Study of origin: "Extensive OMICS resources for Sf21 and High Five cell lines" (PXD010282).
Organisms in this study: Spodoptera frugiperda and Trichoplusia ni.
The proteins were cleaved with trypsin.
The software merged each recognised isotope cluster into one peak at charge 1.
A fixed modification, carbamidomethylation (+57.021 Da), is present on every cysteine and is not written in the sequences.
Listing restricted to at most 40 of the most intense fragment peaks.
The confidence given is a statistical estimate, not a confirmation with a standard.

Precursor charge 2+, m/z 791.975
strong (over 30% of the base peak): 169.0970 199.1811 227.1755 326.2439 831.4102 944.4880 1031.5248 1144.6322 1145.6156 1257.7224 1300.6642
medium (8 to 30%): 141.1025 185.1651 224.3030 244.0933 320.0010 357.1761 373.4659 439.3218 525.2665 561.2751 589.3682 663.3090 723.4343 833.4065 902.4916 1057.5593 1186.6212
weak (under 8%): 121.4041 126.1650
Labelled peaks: {"y8": 902.4916, "y9 +E": 1031.5248, "y10 +L": 1144.6322, "y11 +I": 1257.7224, "b2 +LI": 227.1755, "b3 +V": 326.2439, "b4 +I": 439.3218, "a2": 199.1811, "EN internal": 244.0933, "LEN internal": 357.1761}
Peptide call: LIVILENAQLETVK [90%]
Mods: none
Monoisotopic mass: 1581.9342 Da
Bonds covered: 5 of 13
Observed mass: 1581.935 Da
Residues the ladder does not order: N7-K14